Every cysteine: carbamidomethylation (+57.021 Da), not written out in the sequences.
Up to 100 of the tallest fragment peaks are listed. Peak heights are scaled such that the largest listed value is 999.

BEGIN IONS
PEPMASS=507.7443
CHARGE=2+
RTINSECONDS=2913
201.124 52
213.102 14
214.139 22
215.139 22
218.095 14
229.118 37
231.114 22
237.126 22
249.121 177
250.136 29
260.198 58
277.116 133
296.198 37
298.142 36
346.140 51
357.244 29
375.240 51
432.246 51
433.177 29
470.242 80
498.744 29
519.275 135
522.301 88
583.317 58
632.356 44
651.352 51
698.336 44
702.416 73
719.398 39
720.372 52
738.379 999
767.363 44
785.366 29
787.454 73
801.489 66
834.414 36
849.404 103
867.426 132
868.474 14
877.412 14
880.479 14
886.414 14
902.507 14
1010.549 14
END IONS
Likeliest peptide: FESEFSIR (prob. 90%)
Calculated mass: 1013.4818 Da
Precursor error: -7.6 ppm
Share of listed intensity explained: 61%
Bonds covered: 5 of 7
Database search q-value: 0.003
Residues whose order the peaks leave open: S6-R8
Fragment ions: 201.124 -> SI internal, 249.121 -> a2, 277.116 -> b2, 346.140 -> b3-H2O, 375.240 -> y3, 498.744 -> p-H2O²⁺, 522.301 -> y4, 651.352 -> y5, 720.372 -> y6-H2O, 738.379 -> y6, 849.404 -> y7-H2O, 867.426 -> y7

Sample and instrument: The sample is from Oncorhynchus mykiss. Recorded for this sample: material: posterior intestinal mucosa; treatment: Yersinia ruckeri biotype 2 (A7959-11) bath exposure; time: 3 days post exposure; extract: FASP tryptic digest. Enzymatic digestion was performed using trypsin. The mass spectrometer was TripleTOF 5600.